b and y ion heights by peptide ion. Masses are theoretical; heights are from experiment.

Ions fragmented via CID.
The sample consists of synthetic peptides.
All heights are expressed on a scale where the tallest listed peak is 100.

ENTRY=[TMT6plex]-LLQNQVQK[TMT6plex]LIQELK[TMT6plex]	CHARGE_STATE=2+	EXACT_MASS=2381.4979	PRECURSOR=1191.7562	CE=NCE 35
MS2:
343.25/3 b1
376.28/22 y1
456.34/10 b2
489.36/33 y2
584.40/13 b3
618.40/19 y3
665.45/3 y7^2+
698.44/6 b4
705.95/9 b8^2+
729.48/17 y8^2+
746.46/33 y4
762.49/20 b9^2+
779.01/4 y9^2+
819.03/27 b10^2+
826.50/25 b5
843.04/6 y10^2+
859.55/38 y5
883.06/16 b11^2+
900.06/24 y11^2+
925.57/27 b6
947.58/100 b12^2+
964.09/6 y12^2+
972.63/26 y6
1004.12/30 b13^2+
1020.63/30 y13^2+
1053.63/25 b7
1329.89/17 y7
1410.88/24 b8
1457.95/24 y8
1523.97/82 b9
1557.01/22 y9
1637.05/43 b10
1685.07/15 y10
1765.11/36 b11
1799.12/22 y11
1894.15/35 b12
1927.17/13 y12

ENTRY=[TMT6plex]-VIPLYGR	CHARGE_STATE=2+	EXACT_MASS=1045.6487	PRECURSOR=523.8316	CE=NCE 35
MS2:
175.12/11 y1
232.14/3 y2
329.24/75 b1
359.72/2 y6^2+
395.20/6 y3
442.32/92 b2
508.29/4 y4
539.38/5 b3
605.34/100 y5
652.46/74 b4
718.42/73 y6
815.52/34 b5
872.54/24 b6

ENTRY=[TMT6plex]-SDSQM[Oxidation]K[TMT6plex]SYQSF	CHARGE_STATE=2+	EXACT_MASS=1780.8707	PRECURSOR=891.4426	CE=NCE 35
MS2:
317.20/7 b1
381.18/1 y3
432.23/87 b2
519.26/7 b3
544.24/13 y4
576.31/13 b6^2+
619.83/16 b7^2+
631.27/2 y5
647.32/16 b4
701.36/34 b8^2+
733.35/93 y10^2+
765.39/100 b9^2+
794.36/7 b5
808.90/61 b10^2+
988.53/19 y6
1135.57/6 y7
1151.61/4 b6
1238.65/2 b7
1263.62/3 y8
1350.66/50 y9
1401.71/10 b8
1465.68/5 y10

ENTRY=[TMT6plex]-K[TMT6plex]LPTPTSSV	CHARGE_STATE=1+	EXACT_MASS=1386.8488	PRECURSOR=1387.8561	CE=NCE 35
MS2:
490.25/4 y5
587.43/89 b1
688.35/3 y7
700.51/100 b2
797.56/4 b3
801.44/13 y8
898.61/58 b4
1096.71/16 b6
1183.75/14 b7
1270.78/20 b8

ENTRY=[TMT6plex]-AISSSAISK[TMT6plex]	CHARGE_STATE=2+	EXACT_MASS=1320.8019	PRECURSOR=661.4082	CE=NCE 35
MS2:
301.21/46 b1
376.28/44 y1
414.29/48 b2
454.77/3 y7^2+
463.31/61 y2
501.32/26 b3
576.39/34 y3
588.36/16 b4
675.39/18 b5
734.46/30 y5
746.42/40 b6
821.49/35 y6
859.51/49 b7
908.53/100 y7
946.54/21 b8
1021.61/53 y8

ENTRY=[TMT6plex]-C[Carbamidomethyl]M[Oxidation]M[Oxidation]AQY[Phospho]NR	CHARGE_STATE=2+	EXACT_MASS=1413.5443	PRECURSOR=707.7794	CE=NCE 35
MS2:
289.16/18 y2
390.20/94 b1
532.19/71 y3
537.24/60 b2
660.25/100 y4
684.27/98 b3
731.29/98 y5
755.31/43 b4
878.32/50 y6
883.37/78 b5
1025.36/32 y7
1126.40/26 b6
1240.44/59 b7